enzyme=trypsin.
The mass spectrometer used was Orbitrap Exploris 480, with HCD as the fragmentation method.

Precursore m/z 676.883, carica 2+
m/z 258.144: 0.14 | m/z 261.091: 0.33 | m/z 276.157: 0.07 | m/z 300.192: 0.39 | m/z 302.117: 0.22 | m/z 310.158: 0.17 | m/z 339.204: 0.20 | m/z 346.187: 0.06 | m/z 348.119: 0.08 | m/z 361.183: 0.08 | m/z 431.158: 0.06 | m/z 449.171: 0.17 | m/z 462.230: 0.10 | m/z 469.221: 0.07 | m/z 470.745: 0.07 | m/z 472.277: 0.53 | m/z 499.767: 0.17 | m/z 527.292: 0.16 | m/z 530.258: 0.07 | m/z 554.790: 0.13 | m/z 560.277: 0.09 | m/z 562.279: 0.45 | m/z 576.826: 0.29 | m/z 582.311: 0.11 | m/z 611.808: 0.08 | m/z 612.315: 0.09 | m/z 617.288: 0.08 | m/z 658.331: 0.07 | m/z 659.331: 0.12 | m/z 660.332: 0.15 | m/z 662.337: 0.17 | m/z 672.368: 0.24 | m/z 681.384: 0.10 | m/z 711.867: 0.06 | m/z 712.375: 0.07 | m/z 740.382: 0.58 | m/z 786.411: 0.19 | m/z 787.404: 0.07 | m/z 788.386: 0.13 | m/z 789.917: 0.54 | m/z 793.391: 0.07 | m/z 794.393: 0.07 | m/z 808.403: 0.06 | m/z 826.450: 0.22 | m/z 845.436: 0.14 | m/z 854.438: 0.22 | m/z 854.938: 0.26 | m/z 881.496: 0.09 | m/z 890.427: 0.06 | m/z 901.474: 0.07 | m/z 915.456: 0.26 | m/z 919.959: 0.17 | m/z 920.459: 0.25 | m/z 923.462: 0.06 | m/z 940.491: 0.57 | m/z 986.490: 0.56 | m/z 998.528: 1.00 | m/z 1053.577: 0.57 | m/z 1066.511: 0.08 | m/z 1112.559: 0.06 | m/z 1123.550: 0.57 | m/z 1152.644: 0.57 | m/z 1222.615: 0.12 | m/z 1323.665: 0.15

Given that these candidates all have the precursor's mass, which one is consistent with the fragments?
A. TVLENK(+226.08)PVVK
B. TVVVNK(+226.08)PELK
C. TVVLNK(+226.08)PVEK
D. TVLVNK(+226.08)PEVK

Answer: C

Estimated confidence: 90%
Matched peaks:
* 258.14 = y2-H2O
* 276.16 = y2
* 300.19 = b3
* 470.75 = y6++
* 472.28 = y4
* 527.29 = y7++
* 576.83 = y8++
* 582.31 = internal-LNK(+226.08)
* 826.45 = y5
* 881.50 = b6
* 923.46 = y6-NH3
* 940.49 = y6
* 1053.58 = y7
* 1152.64 = y8